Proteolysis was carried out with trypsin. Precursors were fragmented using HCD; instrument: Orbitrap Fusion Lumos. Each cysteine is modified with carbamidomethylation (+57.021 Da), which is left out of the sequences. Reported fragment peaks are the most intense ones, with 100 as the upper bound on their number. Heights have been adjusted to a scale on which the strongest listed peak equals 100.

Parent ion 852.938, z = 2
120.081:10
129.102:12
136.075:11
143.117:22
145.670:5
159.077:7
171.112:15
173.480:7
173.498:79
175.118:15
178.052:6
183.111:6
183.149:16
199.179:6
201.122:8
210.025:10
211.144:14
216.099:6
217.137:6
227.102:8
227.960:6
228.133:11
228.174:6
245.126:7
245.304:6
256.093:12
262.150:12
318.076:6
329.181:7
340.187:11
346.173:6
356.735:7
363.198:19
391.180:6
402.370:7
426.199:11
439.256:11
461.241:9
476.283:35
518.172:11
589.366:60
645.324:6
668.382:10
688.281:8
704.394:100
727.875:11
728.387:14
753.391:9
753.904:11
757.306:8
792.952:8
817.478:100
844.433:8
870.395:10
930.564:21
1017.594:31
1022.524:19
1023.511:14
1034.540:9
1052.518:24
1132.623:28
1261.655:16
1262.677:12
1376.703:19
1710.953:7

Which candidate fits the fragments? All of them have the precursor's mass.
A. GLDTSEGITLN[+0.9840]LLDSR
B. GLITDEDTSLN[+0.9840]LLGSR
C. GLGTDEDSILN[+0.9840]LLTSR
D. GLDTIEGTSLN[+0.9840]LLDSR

It is C, GLGTDEDSILN[+0.9840]LLTSR. The b and y ion matches total 3 for A, 3 for B, 16 for C and 3 for D.

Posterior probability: 99%
Peaks accounted for: 704.394 = y6+ | 817.478 = y7+ | 589.366 = y5+ | 476.283 = y4+ | 1017.594 = y9+ | 1132.623 = y10+ | 143.117 = a2+ | 930.564 = y8+ | 363.198 = y3+ | 1376.703 = y12+ | 1261.655 = y11+ | 175.118 = y1+ | 171.112 = b2+ | 262.150 = y2+ | 228.133 = b3+ | 426.199 = b5-H2O+ | 870.395 = b9-H2O+ | 757.306 = b8-H2O+ | 844.433 = prec-NH3++ | 688.281 = b7+ | 201.122 = internal-SI | 159.077 = internal-GT | 329.181 = b4+ | 245.126 = y2-NH3+ | 346.173 = y3-NH3+ | 183.111 = internal-SI-H2O